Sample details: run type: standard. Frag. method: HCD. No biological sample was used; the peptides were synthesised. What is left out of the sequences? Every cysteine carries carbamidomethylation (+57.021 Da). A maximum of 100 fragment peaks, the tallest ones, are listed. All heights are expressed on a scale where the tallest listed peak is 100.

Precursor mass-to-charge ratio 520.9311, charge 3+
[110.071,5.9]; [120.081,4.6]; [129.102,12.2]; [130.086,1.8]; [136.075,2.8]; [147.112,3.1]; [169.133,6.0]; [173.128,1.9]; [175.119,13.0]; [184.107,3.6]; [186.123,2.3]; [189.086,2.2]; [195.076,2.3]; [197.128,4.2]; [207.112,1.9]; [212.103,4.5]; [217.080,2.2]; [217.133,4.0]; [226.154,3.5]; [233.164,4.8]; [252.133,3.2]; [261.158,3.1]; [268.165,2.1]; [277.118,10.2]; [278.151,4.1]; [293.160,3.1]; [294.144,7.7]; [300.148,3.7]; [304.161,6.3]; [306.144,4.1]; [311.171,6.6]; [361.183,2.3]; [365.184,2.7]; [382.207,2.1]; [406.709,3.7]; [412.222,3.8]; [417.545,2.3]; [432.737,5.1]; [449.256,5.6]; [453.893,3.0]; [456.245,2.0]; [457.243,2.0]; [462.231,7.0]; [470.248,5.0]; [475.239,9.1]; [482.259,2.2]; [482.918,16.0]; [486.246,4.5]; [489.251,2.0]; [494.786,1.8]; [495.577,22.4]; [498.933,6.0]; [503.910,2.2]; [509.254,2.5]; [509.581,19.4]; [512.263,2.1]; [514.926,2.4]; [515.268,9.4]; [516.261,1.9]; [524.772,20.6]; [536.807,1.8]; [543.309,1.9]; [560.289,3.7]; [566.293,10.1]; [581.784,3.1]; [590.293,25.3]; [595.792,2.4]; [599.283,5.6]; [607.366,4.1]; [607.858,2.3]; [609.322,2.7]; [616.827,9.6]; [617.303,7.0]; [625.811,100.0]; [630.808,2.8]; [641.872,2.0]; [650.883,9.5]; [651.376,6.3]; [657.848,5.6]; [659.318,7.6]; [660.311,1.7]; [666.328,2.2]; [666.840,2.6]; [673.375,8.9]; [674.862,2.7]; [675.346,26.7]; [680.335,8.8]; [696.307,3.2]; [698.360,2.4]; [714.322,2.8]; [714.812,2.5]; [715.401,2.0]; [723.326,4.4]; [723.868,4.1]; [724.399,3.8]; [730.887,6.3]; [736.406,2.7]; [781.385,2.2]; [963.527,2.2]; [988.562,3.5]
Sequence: NPVAMVHARDGTHR, confident
Mods: none
Share of listed intensity explained: 47%
Backbone bonds with an ion: 9 of 13
Measured neutral mass: 1559.771 Da
Peak identities: {"175.119": "y1", "470.248": "y4", "406.709": "y7^2+", "475.239": "y8^2+", "524.772": "y9^2+", "590.293": "y10^2+", "625.811": "y11^2+", "417.545": "y11^3+", "675.346": "y12^2+", "723.868": "y13^2+", "482.918": "y13^3+", "212.103": "b2", "311.171": "b3", "382.207": "b4", "516.261": "y9-17^2+", "581.784": "y10-17^2+", "617.303": "y11-17^2+", "195.076": "b2-17", "293.160": "b3-18", "294.144": "b3-17", "365.184": "b4-17", "184.107": "a2", "514.926": "parent-18^3+", "169.133": "PV-28 internal", "197.128": "PV internal", "268.165": "PVA internal", "110.071": "imm H"}